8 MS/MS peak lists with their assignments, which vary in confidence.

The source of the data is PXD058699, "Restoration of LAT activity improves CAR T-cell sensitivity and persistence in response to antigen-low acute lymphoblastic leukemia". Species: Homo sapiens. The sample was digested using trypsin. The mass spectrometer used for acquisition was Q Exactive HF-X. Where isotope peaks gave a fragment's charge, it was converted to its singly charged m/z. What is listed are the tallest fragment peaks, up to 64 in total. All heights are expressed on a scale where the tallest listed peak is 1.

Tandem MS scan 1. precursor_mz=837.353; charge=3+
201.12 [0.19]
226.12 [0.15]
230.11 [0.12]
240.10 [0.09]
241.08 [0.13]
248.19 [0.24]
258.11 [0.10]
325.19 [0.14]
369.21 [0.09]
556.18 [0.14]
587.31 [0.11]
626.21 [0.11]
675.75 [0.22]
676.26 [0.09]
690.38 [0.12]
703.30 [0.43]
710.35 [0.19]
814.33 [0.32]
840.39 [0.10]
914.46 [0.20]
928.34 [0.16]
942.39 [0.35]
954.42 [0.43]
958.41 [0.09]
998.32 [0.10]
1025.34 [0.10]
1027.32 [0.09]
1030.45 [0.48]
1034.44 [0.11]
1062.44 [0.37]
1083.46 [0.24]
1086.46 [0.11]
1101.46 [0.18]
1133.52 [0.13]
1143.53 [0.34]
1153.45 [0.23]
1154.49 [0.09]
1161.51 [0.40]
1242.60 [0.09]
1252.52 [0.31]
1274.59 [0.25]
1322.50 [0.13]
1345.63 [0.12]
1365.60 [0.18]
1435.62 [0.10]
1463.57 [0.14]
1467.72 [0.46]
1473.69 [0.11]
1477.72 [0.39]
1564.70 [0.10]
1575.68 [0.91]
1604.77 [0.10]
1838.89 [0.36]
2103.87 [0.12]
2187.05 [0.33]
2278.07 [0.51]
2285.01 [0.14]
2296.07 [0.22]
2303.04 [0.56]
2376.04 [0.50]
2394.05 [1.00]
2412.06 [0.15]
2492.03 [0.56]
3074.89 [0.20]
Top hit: QESC[+57.0215]S[+79.9663]PHHPQVLAQQGSGSS[+79.9663]PK[+4.0251]
Match probability: 55%
Not ruled out: QESC[+57.0215]S[+79.9663]PHHPQVLAQQGS[+79.9663]GSSPK[+4.0251] [10%]; QES[+79.9663]C[+57.0215]SPHHPQVLAQQGSGSS[+79.9663]PK[+4.0251] [10%]; QESC[+57.0215]S[+79.9663]PHHPQVLAQQGSGS[+79.9663]SPK[+4.0251] [10%]; anything else [15%]
The fragments leave the site open.
Species: Homo sapiens
Labelled peaks, assuming the first: {"248.19": "y2", "703.30": "y7", "1030.45": "y10", "1143.53": "y11", "1242.60": "y12", "1467.72": "y14", "1604.77": "y15", "1838.89": "y17", "1083.46": "y19++", "258.11": "b2", "814.33": "y8-NH3", "942.39": "y9-NH3", "240.10": "b2-H2O", "241.08": "b2-NH3", "1025.34": "b8-H2O", "626.21": "b10-NH3++", "675.75": "b11-NH3++", "1463.57": "b12-NH3", "230.11": "a2", "325.19": "PQV internal"}

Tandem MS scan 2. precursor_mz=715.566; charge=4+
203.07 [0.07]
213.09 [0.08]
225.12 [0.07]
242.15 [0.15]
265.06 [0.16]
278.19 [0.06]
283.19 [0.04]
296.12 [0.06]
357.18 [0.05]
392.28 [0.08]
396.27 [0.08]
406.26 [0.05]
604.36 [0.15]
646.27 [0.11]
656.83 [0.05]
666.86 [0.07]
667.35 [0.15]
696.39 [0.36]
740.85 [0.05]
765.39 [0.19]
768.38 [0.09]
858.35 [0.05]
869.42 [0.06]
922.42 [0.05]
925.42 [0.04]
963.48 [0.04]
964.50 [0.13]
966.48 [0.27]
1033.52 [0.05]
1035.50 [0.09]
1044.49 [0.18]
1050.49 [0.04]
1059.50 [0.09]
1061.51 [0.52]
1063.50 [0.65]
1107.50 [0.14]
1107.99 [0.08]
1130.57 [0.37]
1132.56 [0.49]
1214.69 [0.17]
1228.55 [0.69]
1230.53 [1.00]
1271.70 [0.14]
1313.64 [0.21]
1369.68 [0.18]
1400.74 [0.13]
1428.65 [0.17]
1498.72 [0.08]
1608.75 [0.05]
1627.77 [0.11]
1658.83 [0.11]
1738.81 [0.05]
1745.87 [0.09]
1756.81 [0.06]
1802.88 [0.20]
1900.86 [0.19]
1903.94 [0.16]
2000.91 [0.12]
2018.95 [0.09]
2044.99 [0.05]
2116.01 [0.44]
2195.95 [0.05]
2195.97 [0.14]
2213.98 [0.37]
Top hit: LQDSSDPDTGSEEEGSSR[+6.0201]LS[+79.9663]PPHSPR[+6.0201]
Match probability: 70%
Not ruled out: LQDSSDPDTGSEEEGS[+79.9663]SR[+6.0201]LSPPHSPR[+6.0201] [15%]; LQDSSDPDTGSEEEGSS[+79.9663]R[+6.0201]LSPPHSPR[+6.0201] [10%]
The fragments leave the site open.
Species: Homo sapiens
Labelled peaks, assuming the first: {"278.19": "y2", "696.39": "y6", "656.83": "y11++", "1369.68": "y12", "1498.72": "y13", "1627.77": "y14", "1756.81": "y15", "922.42": "y16++", "1900.86": "y17", "2213.98": "y20", "1107.50": "y20++", "242.15": "b2", "357.18": "b3", "646.27": "b6", "858.35": "b8", "1214.69": "y11-H3PO4", "1271.70": "y12-H3PO4", "1400.74": "y13-H3PO4", "740.85": "y13-H2O++", "765.39": "y14-H3PO4++", "1658.83": "y15-H3PO4", "1738.81": "y15-H2O", "1745.87": "y16-H3PO4", "1802.88": "y17-H3PO4", "1903.94": "y18-H3PO4", "2018.95": "y19-H3PO4", "2116.01": "y20-H3PO4", "2195.97": "y20-H2O", "225.12": "b2-NH3"}

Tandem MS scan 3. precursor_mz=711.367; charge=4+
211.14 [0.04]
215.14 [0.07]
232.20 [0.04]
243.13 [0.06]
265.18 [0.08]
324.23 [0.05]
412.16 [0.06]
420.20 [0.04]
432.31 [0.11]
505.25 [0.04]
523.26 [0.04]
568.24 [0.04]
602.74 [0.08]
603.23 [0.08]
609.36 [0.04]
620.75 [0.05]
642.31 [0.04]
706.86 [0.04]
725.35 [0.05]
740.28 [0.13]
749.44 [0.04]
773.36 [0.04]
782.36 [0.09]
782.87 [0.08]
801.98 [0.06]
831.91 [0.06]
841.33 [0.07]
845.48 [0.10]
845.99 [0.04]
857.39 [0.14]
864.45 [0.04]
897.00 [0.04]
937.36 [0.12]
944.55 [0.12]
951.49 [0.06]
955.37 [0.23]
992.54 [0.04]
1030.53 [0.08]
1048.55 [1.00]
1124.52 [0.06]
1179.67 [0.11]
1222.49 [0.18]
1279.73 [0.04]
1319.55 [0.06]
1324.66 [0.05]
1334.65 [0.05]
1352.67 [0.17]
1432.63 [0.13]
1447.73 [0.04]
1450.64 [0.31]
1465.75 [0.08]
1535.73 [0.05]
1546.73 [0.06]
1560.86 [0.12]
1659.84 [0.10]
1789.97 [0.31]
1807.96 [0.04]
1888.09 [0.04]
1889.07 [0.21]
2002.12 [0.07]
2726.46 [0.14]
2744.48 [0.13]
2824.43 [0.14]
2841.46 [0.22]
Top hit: R[+6.0201]TGS[+79.9663]DHTNPTSPLLVK[+4.0251]PSDLLEENK[+4.0251]
Match probability: 55%
Not ruled out: R[+6.0201]T[+79.9663]GSDHTNPTSPLLVK[+4.0251]PSDLLEENK[+4.0251] [40%]
The fragments leave the site open.
Species: Homo sapiens
Labelled peaks, assuming the first: {"265.18": "y2", "523.26": "y4", "749.44": "y6", "864.45": "y7", "951.49": "y8", "1048.55": "y9", "1279.73": "y11", "801.98": "y14++", "845.48": "y15++", "1888.09": "y17", "944.55": "y17++", "2002.12": "y18", "603.23": "b5", "740.28": "b6", "841.33": "b7", "955.37": "b8", "620.75": "b11++", "1450.64": "b13", "782.36": "b14++", "831.91": "b15++", "1030.53": "y9-H2O", "505.25": "b5-H3PO4", "642.31": "b6-H3PO4", "412.16": "b7-H2O++", "857.39": "b8-H3PO4", "937.36": "b8-H2O", "568.24": "b10-H2O++", "1222.49": "b11-H2O", "1319.55": "b12-H2O", "1352.67": "b13-H3PO4", "1432.63": "b13-H2O", "1465.75": "b14-H3PO4", "773.36": "b14-H2O++", "706.86": "p-H2O++++", "211.14": "PL internal", "215.14": "LE-CO internal", "232.20": "VK[+4.0251] internal", "243.13": "LE internal", "324.23": "PLL internal", "609.36": "PTSPLL internal"}

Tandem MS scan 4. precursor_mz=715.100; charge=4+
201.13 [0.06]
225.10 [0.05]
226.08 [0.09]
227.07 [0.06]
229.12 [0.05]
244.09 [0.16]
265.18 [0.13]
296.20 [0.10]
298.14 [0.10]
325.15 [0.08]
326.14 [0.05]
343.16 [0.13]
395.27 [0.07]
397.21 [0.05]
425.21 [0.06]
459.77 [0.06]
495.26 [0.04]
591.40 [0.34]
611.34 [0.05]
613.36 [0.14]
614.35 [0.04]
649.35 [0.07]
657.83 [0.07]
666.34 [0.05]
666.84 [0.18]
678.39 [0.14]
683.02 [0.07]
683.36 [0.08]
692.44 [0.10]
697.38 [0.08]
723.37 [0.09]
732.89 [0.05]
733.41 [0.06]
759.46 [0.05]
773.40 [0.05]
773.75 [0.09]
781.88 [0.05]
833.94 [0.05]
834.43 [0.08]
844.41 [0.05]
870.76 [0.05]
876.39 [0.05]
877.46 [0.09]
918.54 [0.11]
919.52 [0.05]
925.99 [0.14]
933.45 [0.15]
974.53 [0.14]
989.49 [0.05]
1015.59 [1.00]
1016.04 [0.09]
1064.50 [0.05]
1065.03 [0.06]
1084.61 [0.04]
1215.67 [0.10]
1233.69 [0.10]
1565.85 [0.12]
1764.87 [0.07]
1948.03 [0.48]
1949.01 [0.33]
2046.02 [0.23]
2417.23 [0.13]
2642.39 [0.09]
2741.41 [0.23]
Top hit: QDVVGK[+4.0251]T[+79.9663]PPSTTVGSHS[+79.9663]PPETPVLTR[+6.0201]
Match probability: 98%
Monoisotopic mass: 2856.3705 Da
Species: Homo sapiens
Labelled peaks: {"395.27": "y3", "591.40": "y5", "296.20": "y5++", "692.44": "y6", "918.54": "y8", "459.77": "y8++", "1015.59": "y9", "1764.87": "y16", "2046.02": "y19", "244.09": "b2", "343.16": "b3", "1084.61": "y10-H3PO4", "611.34": "y11-H3PO4++", "683.36": "y13-H3PO4++", "1565.85": "y15-H3PO4", "833.94": "y16-H3PO4++", "925.99": "y18-H3PO4++", "1948.03": "y19-H3PO4", "974.53": "y19-H3PO4++", "1065.03": "y20-H3PO4++", "226.08": "b2-H2O", "227.07": "b2-NH3", "325.15": "b3-H2O", "326.14": "b3-NH3", "613.36": "b6-H2O", "614.35": "b6-NH3", "201.13": "TV internal", "225.10": "SH internal"}

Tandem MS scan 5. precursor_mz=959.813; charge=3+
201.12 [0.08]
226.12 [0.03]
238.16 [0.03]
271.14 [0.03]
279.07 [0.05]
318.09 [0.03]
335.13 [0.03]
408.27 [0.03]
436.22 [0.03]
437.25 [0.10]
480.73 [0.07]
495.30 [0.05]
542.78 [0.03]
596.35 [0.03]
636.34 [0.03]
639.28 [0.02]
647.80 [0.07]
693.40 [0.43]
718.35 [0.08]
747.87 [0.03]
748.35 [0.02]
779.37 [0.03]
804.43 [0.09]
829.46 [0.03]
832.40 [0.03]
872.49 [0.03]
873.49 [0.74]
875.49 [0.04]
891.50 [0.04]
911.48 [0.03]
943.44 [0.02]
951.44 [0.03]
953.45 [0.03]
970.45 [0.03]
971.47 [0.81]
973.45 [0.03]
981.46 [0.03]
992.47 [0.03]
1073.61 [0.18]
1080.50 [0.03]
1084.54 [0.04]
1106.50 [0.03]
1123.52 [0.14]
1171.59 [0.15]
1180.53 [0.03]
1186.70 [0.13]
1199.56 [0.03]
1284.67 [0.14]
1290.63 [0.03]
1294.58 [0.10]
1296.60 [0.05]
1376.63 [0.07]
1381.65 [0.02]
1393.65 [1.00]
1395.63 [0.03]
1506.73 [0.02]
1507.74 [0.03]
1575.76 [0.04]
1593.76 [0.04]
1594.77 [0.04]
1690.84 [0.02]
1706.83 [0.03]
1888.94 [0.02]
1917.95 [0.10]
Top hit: VTPPPGSGPQNQYGNVLSLPT[+79.9663]PTSGLGR[+6.0201]
Match probability: 90%
Monoisotopic mass: 2876.4165 Da
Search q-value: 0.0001
Species: Homo sapiens
Labelled peaks: {"238.16": "y2", "408.27": "y4", "495.30": "y5", "596.35": "y6", "693.40": "y7", "971.47": "y9", "1084.54": "y10", "542.78": "y10++", "1171.59": "y11", "1284.67": "y12", "1290.63": "y25++", "201.12": "b2", "636.34": "b7", "1593.76": "b16", "1706.83": "b17", "873.49": "y9-H3PO4", "953.45": "y9-H2O", "437.25": "y9-H3PO4++", "1073.61": "y11-H3PO4", "1186.70": "y12-H3PO4", "1575.76": "b16-H2O", "1888.94": "b19-H2O", "226.12": "PQ internal", "271.14": "GNV internal", "279.07": "PT[+79.9663] internal", "335.13": "YGN internal", "436.22": "PPPGS internal", "1594.77": "b16 isotope"}

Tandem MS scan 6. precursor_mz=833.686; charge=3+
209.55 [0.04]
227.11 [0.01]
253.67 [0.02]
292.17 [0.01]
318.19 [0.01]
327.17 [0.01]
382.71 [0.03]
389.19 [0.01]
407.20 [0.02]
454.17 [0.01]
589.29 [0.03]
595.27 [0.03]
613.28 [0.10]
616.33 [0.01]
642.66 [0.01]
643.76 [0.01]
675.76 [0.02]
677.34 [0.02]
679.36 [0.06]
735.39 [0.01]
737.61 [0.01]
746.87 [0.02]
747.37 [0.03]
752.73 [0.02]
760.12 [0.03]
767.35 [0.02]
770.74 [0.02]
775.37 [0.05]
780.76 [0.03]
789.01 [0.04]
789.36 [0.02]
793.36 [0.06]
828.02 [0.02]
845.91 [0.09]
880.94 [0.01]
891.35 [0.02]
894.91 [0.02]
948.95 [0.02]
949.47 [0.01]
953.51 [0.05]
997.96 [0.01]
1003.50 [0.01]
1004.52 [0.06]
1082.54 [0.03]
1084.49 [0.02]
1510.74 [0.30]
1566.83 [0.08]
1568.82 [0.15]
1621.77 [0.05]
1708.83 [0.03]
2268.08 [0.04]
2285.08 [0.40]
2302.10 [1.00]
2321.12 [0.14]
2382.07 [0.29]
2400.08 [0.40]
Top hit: ER[+6.0201]DHS[+79.9663]PT[+79.9663]PSVFNSDEER[+6.0201]YR[+6.0201]
Match probability: 70%
Not ruled out: ER[+6.0201]DHS[+79.9663]PTPSVFNS[+79.9663]DEER[+6.0201]YR[+6.0201] [10%]; ER[+6.0201]DHS[+79.9663]PTPS[+79.9663]VFNSDEER[+6.0201]YR[+6.0201] [10%]
The fragments leave the site open.
Species: Homo sapiens
Labelled peaks, assuming the first: {"253.67": "y3++", "318.19": "y4++", "382.71": "y5++", "1510.74": "y12", "894.91": "y14++", "292.17": "b2", "407.20": "b3", "746.87": "y12-H2O++", "747.37": "y12-NH3++", "845.91": "y14-H3PO4++", "997.96": "y16-H3PO4++", "389.19": "b3-H2O", "613.28": "b5-H3PO4", "891.35": "b7-H3PO4", "828.02": "p-NH3+++"}

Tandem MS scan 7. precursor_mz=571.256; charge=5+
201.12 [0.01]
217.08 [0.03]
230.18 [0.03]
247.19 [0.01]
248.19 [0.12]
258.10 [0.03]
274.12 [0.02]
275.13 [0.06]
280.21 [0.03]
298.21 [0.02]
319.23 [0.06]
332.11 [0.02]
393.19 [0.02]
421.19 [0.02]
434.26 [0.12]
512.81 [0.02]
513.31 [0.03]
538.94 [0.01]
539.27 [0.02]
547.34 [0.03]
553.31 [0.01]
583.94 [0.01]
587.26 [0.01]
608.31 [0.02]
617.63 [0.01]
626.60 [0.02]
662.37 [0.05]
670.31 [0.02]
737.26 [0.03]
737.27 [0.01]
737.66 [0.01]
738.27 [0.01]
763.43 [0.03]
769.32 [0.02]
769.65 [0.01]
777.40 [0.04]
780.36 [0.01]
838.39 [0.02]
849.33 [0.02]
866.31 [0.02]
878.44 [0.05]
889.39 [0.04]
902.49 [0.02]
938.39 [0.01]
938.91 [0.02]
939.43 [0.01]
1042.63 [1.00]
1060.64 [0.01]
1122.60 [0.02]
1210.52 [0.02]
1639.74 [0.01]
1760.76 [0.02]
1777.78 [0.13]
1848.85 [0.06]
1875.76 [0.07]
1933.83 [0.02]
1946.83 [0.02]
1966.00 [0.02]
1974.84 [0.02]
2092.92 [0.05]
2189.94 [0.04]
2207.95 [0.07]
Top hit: HHYDS[+79.9663]DEK[+4.0251]SETR[+6.0201]ENGVTDDLDAPK[+4.0251]
Match probability: 50%
Not ruled out: HHYDSDEK[+4.0251]S[+79.9663]ETR[+6.0201]ENGVTDDLDAPK[+4.0251] [25%]; HHYDSDEK[+4.0251]SET[+79.9663]R[+6.0201]ENGVTDDLDAPK[+4.0251] [15%]
The fragments leave the site open.
Species: Homo sapiens
Labelled peaks, assuming the first: {"248.19": "y2", "319.23": "y3", "434.26": "y4", "547.34": "y5", "662.37": "y6", "777.40": "y7", "878.44": "y8", "275.13": "b2", "1875.76": "b15", "938.39": "b15++", "1974.84": "b16", "769.32": "b19+++", "230.18": "y2-H2O", "737.27": "b6-H3PO4", "866.31": "b7-H3PO4", "1777.78": "b15-H3PO4", "889.39": "b15-H3PO4++", "2092.92": "b18-H3PO4", "2207.95": "b19-H3PO4", "1946.83": "a16", "332.11": "TDD internal"}

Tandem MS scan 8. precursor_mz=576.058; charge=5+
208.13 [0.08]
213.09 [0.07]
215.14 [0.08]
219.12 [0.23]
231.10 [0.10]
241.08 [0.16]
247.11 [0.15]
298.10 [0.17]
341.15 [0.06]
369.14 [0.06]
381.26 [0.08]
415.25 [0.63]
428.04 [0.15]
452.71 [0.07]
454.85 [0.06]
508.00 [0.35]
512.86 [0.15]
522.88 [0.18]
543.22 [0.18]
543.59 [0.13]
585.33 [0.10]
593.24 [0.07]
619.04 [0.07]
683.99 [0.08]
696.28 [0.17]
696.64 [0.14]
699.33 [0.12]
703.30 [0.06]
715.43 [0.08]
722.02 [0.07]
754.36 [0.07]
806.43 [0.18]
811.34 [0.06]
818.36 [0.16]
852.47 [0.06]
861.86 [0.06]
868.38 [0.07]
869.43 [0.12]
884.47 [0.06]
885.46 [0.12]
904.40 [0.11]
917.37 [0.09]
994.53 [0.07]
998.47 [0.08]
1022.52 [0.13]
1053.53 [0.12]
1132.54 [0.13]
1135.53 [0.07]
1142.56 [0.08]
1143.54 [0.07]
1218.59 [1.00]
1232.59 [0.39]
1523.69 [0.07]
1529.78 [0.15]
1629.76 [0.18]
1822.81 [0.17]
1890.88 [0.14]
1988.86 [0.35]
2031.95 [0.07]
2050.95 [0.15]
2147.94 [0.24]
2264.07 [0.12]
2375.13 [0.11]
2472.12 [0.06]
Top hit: EEGAQTLEEDR[+6.0201]AQT[+79.9663]PHEDGGPQPHR[+6.0201]
Match probability: 70%
Not ruled out: EEGAQT[+79.9663]LEEDR[+6.0201]AQTPHEDGGPQPHR[+6.0201] [20%]
The fragments leave the site open.
Species: Homo sapiens
Labelled peaks, assuming the first: {"415.25": "y3", "208.13": "y3++", "869.43": "y8", "998.47": "y9", "1135.53": "y10", "1232.59": "y11", "2147.94": "y18", "2264.07": "y20-H3PO4", "1132.54": "y20-H3PO4++", "2472.12": "y21-H2O", "241.08": "b2-H2O", "298.10": "b3-H2O", "369.14": "b4-H2O", "231.10": "a2"}